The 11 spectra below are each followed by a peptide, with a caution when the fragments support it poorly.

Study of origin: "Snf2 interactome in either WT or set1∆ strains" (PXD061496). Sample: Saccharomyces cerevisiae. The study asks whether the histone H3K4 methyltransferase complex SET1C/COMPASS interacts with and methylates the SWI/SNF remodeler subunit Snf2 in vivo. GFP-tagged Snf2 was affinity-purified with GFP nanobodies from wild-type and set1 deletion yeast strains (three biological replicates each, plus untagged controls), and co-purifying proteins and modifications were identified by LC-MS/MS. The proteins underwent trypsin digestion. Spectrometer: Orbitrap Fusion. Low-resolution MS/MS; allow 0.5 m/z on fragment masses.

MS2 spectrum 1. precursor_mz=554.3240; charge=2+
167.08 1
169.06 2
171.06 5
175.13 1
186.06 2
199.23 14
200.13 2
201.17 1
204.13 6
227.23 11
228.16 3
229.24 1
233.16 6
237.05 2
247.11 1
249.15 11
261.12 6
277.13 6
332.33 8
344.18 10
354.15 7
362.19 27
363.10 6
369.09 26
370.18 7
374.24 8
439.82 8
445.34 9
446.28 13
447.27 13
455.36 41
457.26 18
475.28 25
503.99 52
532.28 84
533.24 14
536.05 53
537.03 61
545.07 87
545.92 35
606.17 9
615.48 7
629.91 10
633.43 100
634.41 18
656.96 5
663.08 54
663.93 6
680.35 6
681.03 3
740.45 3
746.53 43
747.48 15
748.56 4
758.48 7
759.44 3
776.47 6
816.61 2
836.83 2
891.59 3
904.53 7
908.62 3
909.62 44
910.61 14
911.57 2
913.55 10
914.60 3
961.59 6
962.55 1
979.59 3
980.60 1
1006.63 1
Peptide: TPYLTSLKK(cam)
Posterior probability: 0.40
Next best: TPYLTSLK(cam)K, probability 0.35
Localization is not certain.
Precursor neutral mass: 1106.633 Da
Marked peaks (best match):
633.43  y5
545.07  p-H2O(2+)
532.28  y4
503.99  y8(2+)
909.62  y7
746.53  y6
455.36  y7(2+)
362.19  b3
475.28  b4
634.41  y5 13C
457.26  b4-H2O
747.48  y6 13C
533.24  y4 13C
199.23  b2
910.61  y7 13C
447.27  a4
446.28  y7-H2O(2+)
344.18  b3-H2O
445.34  y3
332.33  y2
615.48  y5-H2O
758.48  b7-H2O
904.53  b8
204.13  y1
363.10  b3 13C
776.47  b7
171.06  a2
891.59  y7-H2O

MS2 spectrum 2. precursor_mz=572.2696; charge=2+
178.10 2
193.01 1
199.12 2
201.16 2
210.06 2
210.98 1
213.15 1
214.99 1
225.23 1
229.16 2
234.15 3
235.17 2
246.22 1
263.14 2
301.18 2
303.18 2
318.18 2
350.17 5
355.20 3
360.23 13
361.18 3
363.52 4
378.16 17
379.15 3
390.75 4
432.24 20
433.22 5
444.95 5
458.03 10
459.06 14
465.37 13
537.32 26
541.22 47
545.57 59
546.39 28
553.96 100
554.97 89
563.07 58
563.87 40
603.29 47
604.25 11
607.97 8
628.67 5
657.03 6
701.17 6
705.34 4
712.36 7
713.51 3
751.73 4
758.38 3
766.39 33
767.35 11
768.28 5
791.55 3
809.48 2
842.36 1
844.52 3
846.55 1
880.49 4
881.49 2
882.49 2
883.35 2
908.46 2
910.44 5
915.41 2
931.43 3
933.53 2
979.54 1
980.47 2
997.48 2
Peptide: (fo)-VSYYGNPTSK
Posterior probability: 0.75
Next best: VS(fo)YYGNPTSK, probability 0.15
Localization is not certain.
Precursor neutral mass: 1142.525 Da
Marked peaks (best match):
563.07  p-H2O(2+)
603.29  y6
541.22  b4
766.39  y7
432.24  y4
378.16  b3
360.23  b3-H2O
465.37  y8(2+)
767.35  y7 13C
604.25  y6 13C
712.36  b6
433.22  y4 13C
350.17  a3
910.44  b8
379.15  b3 13C
713.51  b6 13C
234.15  y2
318.18  y3-NH3

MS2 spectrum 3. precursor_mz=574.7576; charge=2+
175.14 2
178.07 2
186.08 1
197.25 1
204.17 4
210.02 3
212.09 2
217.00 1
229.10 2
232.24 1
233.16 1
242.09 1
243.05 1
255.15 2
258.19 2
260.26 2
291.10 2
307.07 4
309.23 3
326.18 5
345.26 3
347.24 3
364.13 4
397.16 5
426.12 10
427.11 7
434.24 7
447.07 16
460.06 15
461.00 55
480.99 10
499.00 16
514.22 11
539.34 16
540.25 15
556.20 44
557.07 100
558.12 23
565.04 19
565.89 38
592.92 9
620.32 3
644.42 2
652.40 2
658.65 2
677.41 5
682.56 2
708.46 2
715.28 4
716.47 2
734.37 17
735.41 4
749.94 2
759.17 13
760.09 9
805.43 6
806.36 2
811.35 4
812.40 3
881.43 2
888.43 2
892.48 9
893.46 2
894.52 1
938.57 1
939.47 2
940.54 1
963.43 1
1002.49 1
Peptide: AGGASAGGWGS(fo)SR
Posterior probability: 0.45
Next best: AGGASAGGWGSS(fo)R, probability 0.45
Localization is not certain.
Precursor neutral mass: 1147.501 Da
Marked peaks (best match):
565.89  p-H2O(2+)
734.37  y7
539.34  y12(2+)
447.07  y9(2+)
892.48  y9
434.24  y4
805.43  y8
397.16  b6-H2O
677.41  y6
326.18  b5-H2O
735.41  y7 13C
715.28  b9
620.32  y5
893.46  y9 13C
229.10  a4
175.14  y1
806.36  y8 13C

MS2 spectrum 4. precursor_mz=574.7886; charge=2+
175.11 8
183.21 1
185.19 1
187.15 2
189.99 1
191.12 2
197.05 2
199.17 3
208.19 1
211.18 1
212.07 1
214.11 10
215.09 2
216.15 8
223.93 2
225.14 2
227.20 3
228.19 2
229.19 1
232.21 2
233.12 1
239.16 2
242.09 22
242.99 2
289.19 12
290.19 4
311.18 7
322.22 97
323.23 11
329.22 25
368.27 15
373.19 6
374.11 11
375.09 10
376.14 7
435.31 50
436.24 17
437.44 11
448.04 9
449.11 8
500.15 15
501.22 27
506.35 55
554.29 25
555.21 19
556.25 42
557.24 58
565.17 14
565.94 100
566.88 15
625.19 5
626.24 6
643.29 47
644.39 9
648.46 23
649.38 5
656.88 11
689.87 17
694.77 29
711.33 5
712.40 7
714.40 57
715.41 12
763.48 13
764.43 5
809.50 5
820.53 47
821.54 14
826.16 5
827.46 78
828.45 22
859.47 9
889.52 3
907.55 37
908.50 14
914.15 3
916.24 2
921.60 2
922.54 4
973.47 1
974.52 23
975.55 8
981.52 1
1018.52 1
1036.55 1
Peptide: (fo)-NVSGDAAALFR
Posterior probability: 0.90
Theoretical neutral mass: 1147.5622 Da
Precursor neutral mass: 1147.563 Da
Marked peaks:
565.94  p-H2O(2+)
322.22  y2
827.46  b9
714.40  b8
506.35  y4
435.31  y3
820.53  y8
643.29  b7
907.55  y9
501.22  b5
329.22  b3
554.29  b6-H2O
648.46  y6
974.52  b10
828.45  b9 13C
242.09  b2
436.24  y3 13C
368.27  b4-H2O
821.54  y8 13C
908.50  y9 13C
763.48  y7
715.41  b8 13C
289.19  y5(2+)
214.11  a2
644.39  b7 13C
175.11  y1
975.55  b10 13C
311.18  b3-H2O
626.24  b7-NH3
649.38  y6 13C
809.50  b9-H2O
764.43  y7 13C
889.52  y9-H2O
225.14  b2-NH3

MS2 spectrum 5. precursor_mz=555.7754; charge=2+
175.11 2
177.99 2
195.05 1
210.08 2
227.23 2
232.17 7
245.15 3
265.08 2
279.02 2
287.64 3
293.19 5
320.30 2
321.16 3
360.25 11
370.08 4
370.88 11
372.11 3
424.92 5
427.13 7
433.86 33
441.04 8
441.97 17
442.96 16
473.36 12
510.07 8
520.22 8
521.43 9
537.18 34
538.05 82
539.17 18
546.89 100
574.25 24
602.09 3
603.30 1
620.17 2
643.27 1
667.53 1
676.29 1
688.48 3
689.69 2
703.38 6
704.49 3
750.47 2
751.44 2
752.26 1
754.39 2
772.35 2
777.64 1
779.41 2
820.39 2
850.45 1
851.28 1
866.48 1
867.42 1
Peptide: EDYETLK(cam)R
Posterior probability: 0.70
Precursor neutral mass: 1109.536 Da
Marked peaks:
546.89  p-H2O(2+)
537.18  b4
433.86  y6(2+)
574.25  y4
473.36  y3
360.25  y2
703.38  y5
245.15  b2
287.64  y4(2+)
704.49  y5 13C
620.17  b5-H2O
175.11  y1

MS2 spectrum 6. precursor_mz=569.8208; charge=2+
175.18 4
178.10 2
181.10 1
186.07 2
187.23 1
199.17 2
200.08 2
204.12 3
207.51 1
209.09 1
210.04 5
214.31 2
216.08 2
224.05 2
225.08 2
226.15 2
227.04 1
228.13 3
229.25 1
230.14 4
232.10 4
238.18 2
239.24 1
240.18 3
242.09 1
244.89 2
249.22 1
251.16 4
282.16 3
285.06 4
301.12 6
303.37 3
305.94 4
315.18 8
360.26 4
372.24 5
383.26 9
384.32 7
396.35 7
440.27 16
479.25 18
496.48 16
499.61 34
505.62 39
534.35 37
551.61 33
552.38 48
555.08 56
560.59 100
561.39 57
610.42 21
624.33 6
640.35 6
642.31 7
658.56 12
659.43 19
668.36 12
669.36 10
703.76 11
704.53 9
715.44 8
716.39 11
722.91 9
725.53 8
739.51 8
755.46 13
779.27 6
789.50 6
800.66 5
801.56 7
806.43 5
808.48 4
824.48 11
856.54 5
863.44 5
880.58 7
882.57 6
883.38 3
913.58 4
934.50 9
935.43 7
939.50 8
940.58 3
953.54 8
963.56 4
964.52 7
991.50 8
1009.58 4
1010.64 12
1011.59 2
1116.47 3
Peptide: KADVDLHK(cam)R
Posterior probability: 0.60
Next best: KADVDLH(cam)KR, probability 0.15
Localization is not certain.
Precursor neutral mass: 1137.627 Da
Marked peaks (best match):
560.59  p-H2O(2+)
505.62  y8(2+)
610.42  y4
479.25  y3-H2O
1010.64  y8
824.48  y6
315.18  b3
939.50  y7
725.53  y5
642.31  b6
964.52  b8
396.35  b4-H2O
624.33  b6-H2O
806.43  y6-H2O
360.26  y2
175.18  y1
940.58  y7 13C
1011.59  y8 13C

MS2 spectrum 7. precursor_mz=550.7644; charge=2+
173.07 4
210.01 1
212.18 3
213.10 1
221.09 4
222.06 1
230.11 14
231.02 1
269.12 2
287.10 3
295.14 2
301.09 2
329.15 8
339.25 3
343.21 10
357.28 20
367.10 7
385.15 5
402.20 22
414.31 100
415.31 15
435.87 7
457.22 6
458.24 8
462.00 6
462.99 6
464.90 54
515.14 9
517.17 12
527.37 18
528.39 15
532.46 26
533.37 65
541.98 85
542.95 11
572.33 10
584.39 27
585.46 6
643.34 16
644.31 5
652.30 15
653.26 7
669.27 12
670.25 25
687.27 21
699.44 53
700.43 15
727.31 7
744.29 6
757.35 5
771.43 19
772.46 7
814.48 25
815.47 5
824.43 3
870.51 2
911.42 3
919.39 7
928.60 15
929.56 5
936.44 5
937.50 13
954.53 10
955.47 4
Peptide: GDNDN(deam)GLGPLK
Posterior probability: 0.99
Theoretical neutral mass: 1099.5146 Da
Precursor neutral mass: 1099.514 Da
Marked peaks:
414.31  y4
541.98  p-H2O(2+)
464.90  y9(2+)
699.44  y7
584.39  y6
814.48  y8
670.25  b7-NH3
402.20  b4
687.27  b7
357.28  y3
527.37  y5
928.60  y9
415.31  y4 13C
700.43  y7 13C
937.50  b10-NH3
669.27  b7-H2O
517.17  b5
954.53  b10
727.31  b8-NH3
744.29  b8
585.46  y6 13C
936.44  b10-H2O
815.47  y8 13C
385.15  b4-NH3
929.56  y9 13C
955.47  b10 13C
173.07  b2
339.25  y3-H2O
287.10  b3
911.42  y9-NH3
824.43  b9-NH3
269.12  b3-H2O

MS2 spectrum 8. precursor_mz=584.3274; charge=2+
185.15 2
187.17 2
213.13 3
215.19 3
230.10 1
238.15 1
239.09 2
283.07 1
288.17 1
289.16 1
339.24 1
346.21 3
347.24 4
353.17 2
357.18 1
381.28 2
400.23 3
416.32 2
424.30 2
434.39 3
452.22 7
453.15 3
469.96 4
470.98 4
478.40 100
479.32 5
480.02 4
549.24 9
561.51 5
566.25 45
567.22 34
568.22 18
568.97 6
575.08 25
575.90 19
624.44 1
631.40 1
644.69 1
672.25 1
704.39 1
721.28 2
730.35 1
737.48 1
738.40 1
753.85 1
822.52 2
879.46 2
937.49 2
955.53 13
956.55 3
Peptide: VIPQVE(cam)VGNR
Posterior probability: 0.45
Precursor neutral mass: 1166.640 Da
Marked peaks:
478.40  y8(2+)
575.08  p-H2O(2+)
955.53  y8
956.55  y8 13C
213.13  b2
346.21  y3

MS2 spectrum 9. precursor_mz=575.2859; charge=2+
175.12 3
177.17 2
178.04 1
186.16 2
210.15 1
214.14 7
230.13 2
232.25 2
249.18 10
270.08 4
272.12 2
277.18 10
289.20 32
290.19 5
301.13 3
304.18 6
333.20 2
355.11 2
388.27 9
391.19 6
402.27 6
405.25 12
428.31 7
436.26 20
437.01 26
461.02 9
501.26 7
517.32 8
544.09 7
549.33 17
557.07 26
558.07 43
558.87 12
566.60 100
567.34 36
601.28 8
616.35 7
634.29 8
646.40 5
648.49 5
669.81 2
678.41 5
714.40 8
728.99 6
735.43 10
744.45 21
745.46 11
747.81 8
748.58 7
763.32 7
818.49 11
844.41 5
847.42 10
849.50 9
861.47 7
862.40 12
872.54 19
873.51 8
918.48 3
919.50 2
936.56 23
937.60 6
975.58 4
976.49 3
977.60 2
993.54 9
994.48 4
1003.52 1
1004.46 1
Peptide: (cam)-VGSNGELFGGR
Posterior probability: 0.85
Theoretical neutral mass: 1148.5574 Da
Precursor neutral mass: 1148.557 Da
Marked peaks:
566.60  p-H2O(2+)
289.20  y3
936.56  y9
436.26  y4
549.33  y5
735.43  y7
993.54  y10
849.50  y8
601.28  b6
714.40  b7
861.47  b8
937.60  y9 13C
678.41  y6
844.41  b8-NH3
994.48  y10 13C
175.12  y1
301.13  b3
272.12  y3-NH3
232.25  y2
186.16  a2

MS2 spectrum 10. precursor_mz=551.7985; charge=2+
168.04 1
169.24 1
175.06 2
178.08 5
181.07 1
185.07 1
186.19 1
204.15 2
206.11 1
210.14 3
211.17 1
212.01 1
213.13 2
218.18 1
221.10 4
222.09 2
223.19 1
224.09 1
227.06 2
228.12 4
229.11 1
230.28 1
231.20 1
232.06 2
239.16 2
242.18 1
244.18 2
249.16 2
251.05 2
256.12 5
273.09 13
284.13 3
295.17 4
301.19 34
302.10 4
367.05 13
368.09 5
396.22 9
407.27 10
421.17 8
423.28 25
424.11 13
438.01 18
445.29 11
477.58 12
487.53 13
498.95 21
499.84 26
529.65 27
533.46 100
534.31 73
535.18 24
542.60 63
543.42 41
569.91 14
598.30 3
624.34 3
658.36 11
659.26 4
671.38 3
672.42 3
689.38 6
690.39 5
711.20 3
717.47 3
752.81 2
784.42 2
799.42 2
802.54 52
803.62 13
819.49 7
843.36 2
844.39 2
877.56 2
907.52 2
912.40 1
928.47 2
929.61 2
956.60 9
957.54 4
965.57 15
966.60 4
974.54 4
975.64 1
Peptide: HYLEDK(cam)LK
Posterior probability: 0.90
Theoretical neutral mass: 1101.5819 Da
Precursor neutral mass: 1101.582 Da
Marked peaks:
542.60  p-H2O(2+)
802.54  y6
301.19  b2
965.57  y7
803.62  y6 13C
273.09  a2
658.36  b5
445.29  y3
396.22  b3-H2O
956.60  b7
689.38  y5
966.60  y7 13C
957.54  b7 13C
659.26  b5 13C
671.38  y5-H2O
843.36  b6
784.42  y6-H2O

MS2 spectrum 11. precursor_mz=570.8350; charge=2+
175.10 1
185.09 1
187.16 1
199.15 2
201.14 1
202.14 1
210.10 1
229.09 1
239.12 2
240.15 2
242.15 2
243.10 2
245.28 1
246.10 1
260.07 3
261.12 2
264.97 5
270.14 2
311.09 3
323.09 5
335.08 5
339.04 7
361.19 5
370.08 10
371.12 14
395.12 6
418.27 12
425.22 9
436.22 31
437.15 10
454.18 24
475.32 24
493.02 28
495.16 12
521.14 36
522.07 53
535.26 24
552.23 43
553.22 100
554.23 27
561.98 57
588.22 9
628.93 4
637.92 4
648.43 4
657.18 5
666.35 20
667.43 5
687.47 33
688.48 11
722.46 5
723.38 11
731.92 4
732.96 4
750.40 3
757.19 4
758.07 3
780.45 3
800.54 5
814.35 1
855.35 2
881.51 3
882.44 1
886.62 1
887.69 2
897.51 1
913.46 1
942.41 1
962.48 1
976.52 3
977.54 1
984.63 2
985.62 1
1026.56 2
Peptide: (fo)-QPSIVLGGTLK
Posterior probability: 0.45
Next best: (fo)-QPSILVGGTLK, probability 0.30
The order of two neighbouring residues is in doubt.
Precursor neutral mass: 1139.655 Da
Marked peaks (best match):
553.22  b5
561.98  p-H2O(2+)
687.47  y7
436.22  b4-H2O
493.02  y10(2+)
554.23  b5 13C
535.26  b5-H2O
454.18  b4
475.32  y5
666.35  b6
418.27  y4
723.38  b7
688.48  y7 13C
588.22  y6
800.54  y8
361.19  y3
667.43  b6 13C
323.09  b3-H2O
648.43  b6-H2O
780.45  b8
881.51  b9
976.52  b10-H2O
260.07  y2
243.10  y2-NH3
242.15  y2-H2O
882.44  b9 13C